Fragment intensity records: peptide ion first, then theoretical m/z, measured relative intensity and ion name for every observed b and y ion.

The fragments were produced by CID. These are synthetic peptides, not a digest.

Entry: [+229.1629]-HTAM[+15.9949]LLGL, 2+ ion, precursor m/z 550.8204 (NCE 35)
189.123 10 y2
302.207 30 y3
343.678 150 b4++
400.220 999 b5++
415.292 20 y4
456.762 719 b6++
485.273 679 b7++
539.314 30 b3
686.349 40 b4
799.433 90 b5
912.517 20 b6

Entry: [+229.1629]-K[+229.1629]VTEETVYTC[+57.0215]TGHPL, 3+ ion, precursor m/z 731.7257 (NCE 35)
229.155 210 y2
294.218 26 b1++
343.752 53 b2++
366.214 26 y3
394.276 53 b3++
423.235 53 y4
458.797 210 b4++
474.716 26 y8++
523.318 158 b5++
524.283 158 y5
573.842 552 b6++
574.774 105 y10++
587.428 131 b1
623.376 815 b7++
639.295 131 y11++
684.313 158 y6
686.497 79 b2
703.816 79 y12++
704.908 605 b8++
755.432 395 b9++
785.361 79 y7
787.544 53 b3
803.875 53 y14++
835.447 105 b10++
885.971 105 b11++
914.482 999 b12++
916.587 131 b4
948.424 184 y8
983.011 763 b13++
1045.629 26 b5
1047.493 53 y9
1146.677 26 b6
1148.541 26 y10
1245.745 105 b7
1408.809 26 b8

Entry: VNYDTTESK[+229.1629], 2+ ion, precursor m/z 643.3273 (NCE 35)
214.119 90 b2
376.276 400 y1
377.182 150 b3
463.308 999 y2
492.209 140 b4
536.772 260 y7++
592.350 450 y3
593.257 350 b5
693.398 380 y4
694.304 240 b6
794.446 240 y5
823.347 320 b7
909.473 240 y6
910.379 240 b8
1072.536 160 y7

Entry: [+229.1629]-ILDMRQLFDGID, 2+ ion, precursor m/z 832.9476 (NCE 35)
343.254 50 b1
456.338 40 b2
493.786 20 b6++
550.328 20 b7++
571.365 529 b3
623.863 50 b8++
681.376 999 b9++
702.406 20 b4
709.887 240 b10++
766.429 150 b11++
858.507 20 b5
963.489 10 y8
1094.530 370 y9
1099.650 20 b7
1209.557 30 y10
1246.718 10 b8
1322.641 50 y11
1418.766 10 b10

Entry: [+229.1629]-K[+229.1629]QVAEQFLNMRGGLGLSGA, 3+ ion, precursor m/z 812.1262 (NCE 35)
294.218 61 b1++
358.247 184 b2++
394.225 61 y9++
404.214 20 y5
407.781 306 b3++
443.300 306 b4++
459.745 61 y10++
507.821 571 b5++
516.766 204 y11++
517.298 61 y6
571.850 755 b6++
574.320 795 y7
587.428 122 b1
631.341 326 y8
645.385 693 b7++
646.843 41 y13++
701.927 551 b8++
710.872 122 y14++
715.487 122 b2
758.948 591 b9++
775.393 41 y15++
787.442 204 y9
814.555 41 b3
824.468 143 b10++
860.446 20 y17++
885.592 102 b4
902.519 387 b11++
918.483 245 y10
931.030 82 b12++
959.540 224 b13++
1014.635 265 b5
1016.082 387 b14++
1032.526 489 y11
1044.593 917 b15++
1101.135 999 b16++
1142.693 82 b6
1144.651 82 b17++
1145.609 428 y12
1173.162 20 b18++
1289.762 41 b7
1292.678 184 y13
1402.846 41 b8
1420.737 122 y14
1549.779 61 y15
1620.816 82 y16

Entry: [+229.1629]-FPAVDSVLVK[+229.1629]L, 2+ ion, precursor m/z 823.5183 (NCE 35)
377.239 480 b1
474.291 20 b2
489.360 250 y2
545.328 100 b3
551.358 20 y8++
588.428 180 y3
635.403 30 y10++
644.397 120 b4
701.512 220 y4
757.971 699 b10++
759.424 539 b5
800.581 100 y5
846.456 60 b6
887.613 529 y6
945.524 120 b7
1002.640 200 y7
1058.608 140 b8
1101.708 90 y8
1157.677 150 b9
1172.745 40 y9
1269.798 999 y10

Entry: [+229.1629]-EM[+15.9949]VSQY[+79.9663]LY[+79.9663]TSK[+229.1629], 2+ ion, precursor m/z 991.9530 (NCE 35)
359.213 330 b1
376.276 240 y1
463.308 220 y2
506.248 330 b2
564.355 240 y3
605.317 509 b3
646.282 20 y7++
689.798 30 y8++
692.349 160 b4
807.385 140 y4
812.850 30 y10++
820.407 260 b5
920.469 999 y5
1063.437 70 b6
1163.499 220 y6
1176.521 110 b7
1378.589 599 y8
1419.551 80 b8
1477.658 120 y9
1520.598 50 b9
1607.630 50 b10
1624.693 80 y10

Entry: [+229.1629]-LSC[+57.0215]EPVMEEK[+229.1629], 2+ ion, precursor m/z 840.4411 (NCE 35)
343.254 160 b1
376.276 250 y1
430.286 120 b2
505.318 310 y2
590.317 170 b3
634.361 170 y3
669.318 20 y9++
719.360 709 b4
765.401 639 y4
816.412 60 b5
864.470 30 y5
915.481 170 b6
961.523 999 y6
1046.521 180 b7
1090.565 110 y7
1175.564 240 b8
1250.596 170 y8
1304.606 280 b9
1337.628 450 y9

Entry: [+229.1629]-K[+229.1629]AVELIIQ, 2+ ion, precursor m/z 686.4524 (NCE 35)
260.160 30 y2
443.792 120 b4++
486.329 20 y4
500.334 390 b5++
556.876 999 b6++
587.428 20 b1
613.418 829 b7++
615.371 20 y5
658.465 10 b2
757.534 20 b3
886.576 20 b4
999.660 50 b5
1112.744 100 b6
1225.828 40 b7

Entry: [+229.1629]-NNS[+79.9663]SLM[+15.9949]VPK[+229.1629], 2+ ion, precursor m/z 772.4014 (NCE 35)
344.213 30 b1
376.276 150 y1
458.256 40 b2
473.328 999 y2
572.397 140 y3
600.798 20 y8++
625.254 20 b3
712.286 20 b4
719.432 100 y4
825.371 70 b5
832.516 30 y5
919.548 190 y6
972.406 100 b6
1071.474 330 b7
1086.547 10 y7
1168.527 10 b8
1200.590 20 y8

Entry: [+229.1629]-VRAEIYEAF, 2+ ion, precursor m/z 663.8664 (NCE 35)
237.123 30 y2
329.239 20 b1
343.213 70 b4++
399.755 30 b5++
481.287 130 b6++
485.340 10 b2
499.751 270 y8++
545.808 999 b7++
581.327 859 b8++
685.419 40 b4
798.503 60 b5
961.567 80 b6
998.494 10 y8
1090.609 120 b7
1161.646 50 b8

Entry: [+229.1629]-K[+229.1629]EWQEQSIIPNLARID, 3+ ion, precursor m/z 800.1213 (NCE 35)
294.179 10 y5++
351.201 20 y6++
358.739 100 b2++
399.727 20 y7++
403.230 20 y3
451.779 80 b3++
456.269 20 y8++
474.267 50 y4
515.808 200 b4++
580.329 330 b5++
587.351 90 y5
620.356 30 y11++
644.359 729 b6++
684.878 80 y12++
687.875 999 b7++
701.394 80 y6
716.471 70 b2
744.417 739 b8++
748.907 10 y13++
800.959 20 b9++
902.550 50 b3
906.506 70 b11++
911.531 410 y8
963.048 50 b12++
998.567 20 b13++
1024.615 200 y9
1030.609 70 b4
1076.618 20 b14++
1111.647 270 y10
1159.651 60 b5
1239.706 100 y11
1287.710 20 b6
1368.748 60 y12
1374.742 20 b7
1487.826 20 b8
1496.807 20 y13
1600.910 40 b9
1682.886 30 y14

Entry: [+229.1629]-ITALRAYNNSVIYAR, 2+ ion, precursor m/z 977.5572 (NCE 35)
343.254 120 b1
409.219 70 y3
444.302 110 b2
515.339 150 b3
522.303 50 y4
566.837 20 b8++
621.372 60 y5
623.859 80 b9++
628.423 200 b4
663.849 30 y11++
667.375 430 b10++
708.404 300 y6
716.909 759 b11++
720.391 30 y12++
755.910 80 y13++
773.451 999 b12++
784.524 200 b5
806.434 120 y14++
822.447 90 y7
855.561 769 b6
890.501 599 b14++
936.490 120 y8
1018.625 50 b7
1099.553 170 y9
1132.668 100 b8
1170.590 470 y10
1246.711 80 b9
1326.691 20 y11
1333.743 80 b10
1432.811 150 b11
1510.812 20 y13
1545.895 160 b12
1708.958 100 b13
1779.995 340 b14

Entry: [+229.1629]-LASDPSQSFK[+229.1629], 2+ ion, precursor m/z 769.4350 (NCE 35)
343.254 70 b1
376.276 60 y1
414.291 70 b2
501.323 50 b3
519.277 20 y7++
523.344 40 y2
598.311 20 y9++
610.376 60 y3
616.350 999 b4
738.435 30 y4
825.467 20 y5
922.520 879 y6
928.494 30 b7
1015.526 20 b8
1037.547 30 y7
1124.578 60 y8
1162.594 10 b9
1195.616 80 y9